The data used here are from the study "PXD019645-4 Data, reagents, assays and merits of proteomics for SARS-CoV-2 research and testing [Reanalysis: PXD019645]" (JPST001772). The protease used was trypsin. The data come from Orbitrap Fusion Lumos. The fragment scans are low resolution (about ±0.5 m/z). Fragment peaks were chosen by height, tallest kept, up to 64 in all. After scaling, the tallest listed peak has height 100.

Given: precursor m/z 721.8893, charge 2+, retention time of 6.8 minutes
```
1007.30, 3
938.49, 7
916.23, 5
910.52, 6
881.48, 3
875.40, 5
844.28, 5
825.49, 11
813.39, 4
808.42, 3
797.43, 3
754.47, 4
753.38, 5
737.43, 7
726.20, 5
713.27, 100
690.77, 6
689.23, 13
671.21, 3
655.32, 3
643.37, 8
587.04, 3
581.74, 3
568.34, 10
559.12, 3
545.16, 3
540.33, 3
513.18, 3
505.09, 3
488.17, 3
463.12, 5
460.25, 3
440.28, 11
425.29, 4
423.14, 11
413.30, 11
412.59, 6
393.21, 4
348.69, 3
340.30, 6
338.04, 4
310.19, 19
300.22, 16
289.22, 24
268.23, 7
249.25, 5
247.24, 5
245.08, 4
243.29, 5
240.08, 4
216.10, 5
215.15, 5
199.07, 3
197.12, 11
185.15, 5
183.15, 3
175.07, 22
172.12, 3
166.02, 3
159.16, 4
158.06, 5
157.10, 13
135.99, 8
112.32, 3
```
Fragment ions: {"175.07": "y1", "289.22": "y3", "689.23": "y7", "875.40": "y9", "440.28": "b4", "568.34": "b5", "825.49": "b8", "413.30": "b8²⁺", "938.49": "b9", "157.10": "y1-H2O", "215.15": "y2-NH3", "488.17": "y5-NH3", "197.12": "b2-NH3", "310.19": "b3-NH3", "423.14": "b4-NH3", "737.43": "b7-NH3", "808.42": "b8-NH3", "540.33": "a5", "797.43": "a8", "910.52": "a9", "713.27": "precursor-H2O²⁺"}
Call: RGLLQGEALSEGGR
Chance of being right: 99%
Calculated monoisotopic mass: 1441.7637 Da; Error: +0.2 ppm; Cleavages seen: 7 of 13; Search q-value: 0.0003